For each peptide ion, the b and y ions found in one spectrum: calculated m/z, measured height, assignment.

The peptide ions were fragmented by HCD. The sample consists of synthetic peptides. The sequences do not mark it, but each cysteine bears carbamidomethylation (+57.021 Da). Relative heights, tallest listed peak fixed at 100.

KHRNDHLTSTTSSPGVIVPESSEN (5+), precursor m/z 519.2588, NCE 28
966.008;17 [b(18)++]
916.474;18 [b(17)++]
859.932;74 [b(16)++]
810.398;84 [b(15)++]
761.331;12 [y(7)+]
733.361;36 [b(13)++]
689.845;18 [b(12)++]
662.263;59 [y(6)+]
651.332;8 [b(5)+]
646.329;12 [b(11)++]
595.805;9 [b(10)++]
573.624;8 [b(16)+++]
545.281;8 [b(9)++]
540.601;22 [b(15)+++]
501.765;7 [b(8)++]
451.241;8 [b(7)++]
436.167;4 [y(4)+]
326.170;4 [b(5)++]
262.103;4 [y(2)+]
133.061;100 [y(1)+]

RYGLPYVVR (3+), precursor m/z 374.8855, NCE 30
750.393;6 [b(6)+]
633.372;36 [y(5)+]
536.319;76 [y(4)+]
490.277;100 [b(4)+]
377.193;63 [b(3)+]
373.256;61 [y(3)+]
320.172;3 [b(2)+]
317.190;23 [y(5)++]
294.169;1 [b(5)++]
274.187;22 [y(2)+]
187.132;1 [y(3)++]
175.119;33 [y(1)+]

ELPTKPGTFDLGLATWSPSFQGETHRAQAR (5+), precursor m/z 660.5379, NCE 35
1256.652;2 [b(12)+]
1050.522;3 [y(19)++]
1025.524;2 [y(9)+]
965.469;8 [y(17)++]
929.951;10 [y(16)++]
879.427;21 [y(15)++]
839.459;2 [y(7)+]
786.387;47 [y(14)++]
742.871;100 [y(13)++]
738.379;2 [y(20)+++]
694.345;26 [y(12)++]
650.829;20 [y(11)++]
628.830;3 [b(12)++]
577.295;13 [y(10)++]
524.594;5 [y(14)+++]
513.265;14 [y(9)++]
495.583;22 [y(13)+++]
486.263;1 [b(9)++]
484.755;3 [y(8)++]
463.232;2 [y(12)+++]
445.252;4 [y(4)+]
420.233;5 [y(7)++]
369.710;2 [y(6)++]
301.180;1 [y(5)++]
246.156;2 [y(2)+]
243.134;14 [b(2)+]
201.122;10 [y(5)+++]
175.119;13 [y(1)+]

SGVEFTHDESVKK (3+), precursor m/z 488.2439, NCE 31
1090.553;3 [y(9)+]
943.484;8 [y(8)+]
842.437;23 [y(7)+]
705.378;14 [y(6)+]
688.346;54 [y(12)++]
659.836;45 [y(11)++]
610.301;100 [y(10)++]
590.351;6 [y(5)+]
545.780;49 [y(9)++]
472.246;28 [y(8)++]
461.308;5 [y(4)+]
421.722;18 [y(7)++]
373.172;4 [b(4)+]
275.208;12 [y(2)+]
244.129;19 [b(3)+]
147.113;37 [y(1)+]
145.061;28 [b(2)+]

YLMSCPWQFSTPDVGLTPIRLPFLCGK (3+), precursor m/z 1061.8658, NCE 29
1782.994;17 [y(16)+]
1570.914;10 [y(14)+]
1471.845;12 [y(13)+]
1454.221;5 [y(25)++]
1388.701;10 [y(24)++]
1345.185;8 [y(23)++]
1265.170;83 [y(22)++]
1216.643;9 [y(21)++]
1213.517;5 [b(9)+]
1200.692;25 [y(10)+]
1123.604;20 [y(20)++]
1066.448;5 [b(8)+]
1059.574;53 [y(19)++]
990.555;5 [y(8)+]
986.040;38 [y(18)++]
942.524;20 [y(17)++]
938.390;4 [b(7)+]
892.000;47 [y(16)++]
834.454;3 [y(7)+]
785.961;22 [y(14)++]
736.426;8 [y(13)++]
721.370;16 [y(6)+]
655.258;15 [b(5)+]
651.374;9 [y(11)++]
600.850;12 [y(10)++]
495.227;16 [b(4)+]
408.195;23 [b(3)+]
364.165;25 [y(3)+]
277.155;100 [b(2)+]
204.134;8 [y(2)+]
147.113;4 [y(1)+]

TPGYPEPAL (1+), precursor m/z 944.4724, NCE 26
843.425;15 [y(8)+]
813.378;15 [b(8)+]
746.372;9 [y(7)+]
742.341;1 [b(7)+]
689.350;10 [y(6)+]
645.288;65 [b(6)+]
526.287;100 [y(5)+]
516.245;4 [b(5)+]
429.234;2 [y(4)+]
419.193;25 [b(4)+]
300.192;75 [y(3)+]
256.129;5 [b(3)+]
203.139;1 [y(2)+]
199.108;3 [b(2)+]

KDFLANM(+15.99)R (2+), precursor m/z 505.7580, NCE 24
882.414;100 [y(7)+]
836.397;2 [b(7)+]
767.387;71 [y(6)+]
689.362;1 [b(6)+]
620.318;36 [y(5)+]
575.319;7 [b(5)+]
507.234;67 [y(4)+]
504.282;19 [b(4)+]
441.711;1 [y(7)++]
436.197;18 [y(3)+]
418.702;1 [b(7)++]
391.198;18 [b(3)+]
384.197;4 [y(6)++]
322.154;3 [y(2)+]
310.663;1 [y(5)++]
244.129;42 [b(2)+]
175.119;5 [y(1)+]

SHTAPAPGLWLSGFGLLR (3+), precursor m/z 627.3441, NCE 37
1048.594;15 [y(9)+]
1018.510;10 [b(10)+]
862.515;41 [y(8)+]
832.431;38 [b(9)+]
749.430;100 [y(7)+]
719.347;26 [b(8)+]
662.398;36 [y(6)+]
605.377;10 [y(5)+]
565.273;24 [b(6)+]
509.759;2 [b(10)++]
458.309;15 [y(4)+]
397.183;17 [b(4)+]
360.177;5 [b(8)++]
331.666;2 [b(7)++]
326.146;11 [b(3)+]
288.203;3 [y(2)+]
283.140;2 [b(6)++]
225.098;16 [b(2)+]
175.119;17 [y(1)+]

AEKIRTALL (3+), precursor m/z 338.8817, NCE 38
770.452;15 [b(7)+]
699.415;34 [b(6)+]
598.367;17 [b(5)+]
442.272;23 [b(8)++]
442.266;23 [b(4)+]
350.211;3 [b(6)++]
299.687;13 [b(5)++]
245.186;3 [y(2)+]
201.087;26 [b(2)+]
132.102;100 [y(1)+]

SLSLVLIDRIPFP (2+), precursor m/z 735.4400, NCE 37
1354.809;4 [b(12)+]
1269.757;11 [y(11)+]
1182.724;7 [y(10)+]
1110.688;10 [b(10)+]
1069.641;46 [y(9)+]
997.604;40 [b(9)+]
970.572;100 [y(8)+]
857.488;53 [y(7)+]
744.404;33 [y(6)+]
629.377;34 [y(5)+]
613.392;5 [b(6)+]
500.308;11 [b(5)+]
499.306;4 [b(9)++]
473.276;4 [y(4)+]
401.239;16 [b(4)+]
360.192;24 [y(3)+]
288.155;59 [b(3)+]
263.139;17 [y(2)+]
201.123;100 [b(2)+]
116.071;54 [y(1)+]

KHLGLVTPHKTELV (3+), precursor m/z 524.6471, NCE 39
1023.583;4 [y(9)+]
983.578;6 [b(9)+]
924.515;8 [y(8)+]
846.520;7 [b(8)+]
823.467;45 [y(7)+]
749.467;10 [b(7)+]
726.414;31 [y(6)+]
671.385;7 [b(12)++]
648.419;28 [b(6)+]
606.864;6 [b(11)++]
589.356;38 [y(5)+]
556.340;7 [b(10)++]
549.351;50 [b(5)+]
492.293;16 [b(9)++]
462.761;5 [y(8)++]
461.261;4 [y(4)+]
436.267;22 [b(4)+]
412.237;34 [y(7)++]
379.245;32 [b(3)+]
375.237;6 [b(7)++]
363.711;15 [y(6)++]
324.713;4 [b(6)++]
275.179;6 [b(5)++]
266.161;100 [b(2)+]
231.170;35 [y(2)+]
118.086;91 [y(1)+]